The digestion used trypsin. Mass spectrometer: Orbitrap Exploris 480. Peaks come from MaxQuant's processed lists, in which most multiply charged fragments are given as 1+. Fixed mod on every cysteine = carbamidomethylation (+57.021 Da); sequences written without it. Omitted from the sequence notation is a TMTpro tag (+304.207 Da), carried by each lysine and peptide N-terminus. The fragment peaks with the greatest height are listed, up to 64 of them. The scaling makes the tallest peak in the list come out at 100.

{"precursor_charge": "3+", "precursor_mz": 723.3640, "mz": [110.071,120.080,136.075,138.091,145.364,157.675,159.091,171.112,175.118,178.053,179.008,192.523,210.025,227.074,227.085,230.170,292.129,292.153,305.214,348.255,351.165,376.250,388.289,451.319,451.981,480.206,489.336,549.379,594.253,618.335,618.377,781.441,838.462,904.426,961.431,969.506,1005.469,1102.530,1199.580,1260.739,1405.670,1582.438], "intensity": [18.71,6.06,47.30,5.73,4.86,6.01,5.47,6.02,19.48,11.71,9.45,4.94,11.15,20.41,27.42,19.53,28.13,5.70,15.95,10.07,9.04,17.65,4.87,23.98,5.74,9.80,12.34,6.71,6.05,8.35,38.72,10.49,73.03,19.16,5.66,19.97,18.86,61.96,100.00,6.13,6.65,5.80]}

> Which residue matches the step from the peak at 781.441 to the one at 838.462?
Here the gap is 57.021, a match for glycine (G) with its residue mass of 57.021.

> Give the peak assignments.
175.118: y(1), 904.426: y(9), 1005.469: y(10), 1102.530: y(11), 1199.580: y(12), 376.250: b(1), 489.336: b(2), 618.377: b(3), 781.441: b(4), 838.462: b(5), 969.506: b(6), 348.255: a(1), 171.112: internal GI, 136.075: imm. Y, 305.214: tag ion

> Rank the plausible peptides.
ALEYGMPPTGGCGIGIDR
Chance of being right: 0.99

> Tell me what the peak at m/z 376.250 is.
m/z 376.250 is identified as b(1), representing the first residue (A), charge 1+.

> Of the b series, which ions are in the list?
b1, b2, b3, b4, b5 and b6.

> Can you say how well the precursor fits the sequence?
Error in ppm: -1.1 (calculated m/z 723.3648).

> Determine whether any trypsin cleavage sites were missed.
Count: 0.